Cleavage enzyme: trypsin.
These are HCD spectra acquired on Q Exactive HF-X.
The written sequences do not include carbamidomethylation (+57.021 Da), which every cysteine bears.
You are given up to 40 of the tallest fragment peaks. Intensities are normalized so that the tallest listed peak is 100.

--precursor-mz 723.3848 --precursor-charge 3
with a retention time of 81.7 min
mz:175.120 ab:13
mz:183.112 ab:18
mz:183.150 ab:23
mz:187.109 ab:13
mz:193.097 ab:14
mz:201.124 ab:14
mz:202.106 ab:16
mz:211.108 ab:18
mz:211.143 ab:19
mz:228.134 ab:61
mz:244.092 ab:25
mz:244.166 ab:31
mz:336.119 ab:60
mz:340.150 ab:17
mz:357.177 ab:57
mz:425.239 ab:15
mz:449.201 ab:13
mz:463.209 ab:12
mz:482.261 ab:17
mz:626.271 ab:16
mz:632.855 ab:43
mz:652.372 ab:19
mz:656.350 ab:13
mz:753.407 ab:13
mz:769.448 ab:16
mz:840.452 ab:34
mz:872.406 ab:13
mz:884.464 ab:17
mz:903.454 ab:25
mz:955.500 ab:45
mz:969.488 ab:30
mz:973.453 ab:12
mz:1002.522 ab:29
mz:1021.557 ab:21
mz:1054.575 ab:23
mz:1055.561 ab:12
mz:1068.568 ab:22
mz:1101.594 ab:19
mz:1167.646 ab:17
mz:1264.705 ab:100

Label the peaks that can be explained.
{"1264.705": "y(11)", "228.134": "b(2)", "336.119": "internal-GYD", "357.177": "b(3)", "955.500": "y(8)", "632.855": "y(11)^2", "244.166": "y(2)", "1002.522": "b(18)-H2O^2", "244.092": "internal-NE", "1054.575": "y(9)", "183.150": "internal-PL-CO", "211.143": "internal-PL", "211.108": "b(2)-NH3", "884.464": "y(7)", "340.150": "b(3)-NH3", "1167.646": "y(10)", "425.239": "internal-DVPL", "656.350": "y(5)", "449.201": "internal-LGYD"}

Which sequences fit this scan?
LNELGYDVPLVADIHFQPK (prob. 99%)

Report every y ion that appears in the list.
y2, y5, y7, y8, y9, y10 and y11.

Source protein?
4-hydroxy-3-methylbut-2-en-1-yl diphosphate synthase (ferredoxin), chloroplastic (HDS, D7FRY5), residues 99 to 117.

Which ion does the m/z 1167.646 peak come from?
The peak at m/z 1167.646 belongs to y(10), i.e. the last 10 residues (LVADIHFQPK), charge 1+.

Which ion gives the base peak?
The peak at m/z 1264.705 is y(11): the last 11 residues (PLVADIHFQPK), charge 1+.